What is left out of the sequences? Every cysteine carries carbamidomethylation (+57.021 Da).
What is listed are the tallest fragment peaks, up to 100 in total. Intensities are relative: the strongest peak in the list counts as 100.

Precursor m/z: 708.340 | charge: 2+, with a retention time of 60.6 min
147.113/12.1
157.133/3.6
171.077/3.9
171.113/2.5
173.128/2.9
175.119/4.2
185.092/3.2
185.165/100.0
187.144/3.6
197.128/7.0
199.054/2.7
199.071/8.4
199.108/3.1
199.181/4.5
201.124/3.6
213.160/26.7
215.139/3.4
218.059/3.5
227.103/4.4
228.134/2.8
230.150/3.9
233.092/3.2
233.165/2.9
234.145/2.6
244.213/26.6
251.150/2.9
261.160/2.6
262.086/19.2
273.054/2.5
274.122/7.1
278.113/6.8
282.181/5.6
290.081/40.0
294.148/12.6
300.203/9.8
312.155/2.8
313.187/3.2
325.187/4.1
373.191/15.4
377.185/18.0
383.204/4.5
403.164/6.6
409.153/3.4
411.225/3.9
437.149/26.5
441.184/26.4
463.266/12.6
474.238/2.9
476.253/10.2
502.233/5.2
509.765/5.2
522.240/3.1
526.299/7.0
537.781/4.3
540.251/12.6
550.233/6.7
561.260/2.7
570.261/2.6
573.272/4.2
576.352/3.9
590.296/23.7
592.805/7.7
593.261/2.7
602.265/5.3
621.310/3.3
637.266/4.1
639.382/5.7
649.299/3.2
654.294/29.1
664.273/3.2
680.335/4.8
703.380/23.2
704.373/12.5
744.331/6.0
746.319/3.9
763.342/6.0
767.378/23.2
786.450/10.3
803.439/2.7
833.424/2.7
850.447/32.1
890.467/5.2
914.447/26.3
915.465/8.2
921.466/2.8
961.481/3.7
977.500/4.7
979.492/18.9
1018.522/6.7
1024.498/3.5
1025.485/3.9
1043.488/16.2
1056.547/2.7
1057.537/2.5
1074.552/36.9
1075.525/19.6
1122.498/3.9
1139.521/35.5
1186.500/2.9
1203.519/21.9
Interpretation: VICEFLNVM(ox)M(ox)K, high, 99%
Modifications: oxidation on M9 and oxidation on M10; Precursor neutral mass: 1414.665 Da; Residues whose order the peaks leave open: V1-I2
Fragment assignments:
a2	185.165
y9-CH4SO	1139.521
y7-CH4SO	850.447
y5	654.294
b2	213.160
internal CEF	437.149
y3	441.184
y7	914.447
y5-CH4SO	590.296
y6-CH4SO	703.380
y6	767.378
y9	1203.519
y8-CH4SO	979.492
y3-CH4SO	377.185
y8	1043.488
b3	373.191
y4	540.251
y2	294.148
y1	147.113
y4-CH4SO	476.253
internal ICEF	550.233
internal ICE	403.164
y9^2	602.265
b4	502.233
y5-NH3	637.266
y2-CH4SO	230.150
y8-H2O	1025.485
a5	621.310
b5	649.299
y4-H2O	522.240
a4	474.238
y9-NH3	1186.500
y9-H2O^2	593.261
y9-CH4SO^2	570.261

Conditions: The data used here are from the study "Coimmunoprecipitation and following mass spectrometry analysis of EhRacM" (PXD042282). The sample is from Entamoeba histolytica HM-1:IMSS. The sample: strain: HM-1:IMSS; material: trophozoites; genotype: empty vector (pEhEx-HA mock); treatment: DSP crosslinking; medium: BIS medium; extract: anti-HA co-immunoprecipitation eluate. Digestion enzyme: trypsin. Tandem mass spectra were obtained on Orbitrap Fusion Lumos.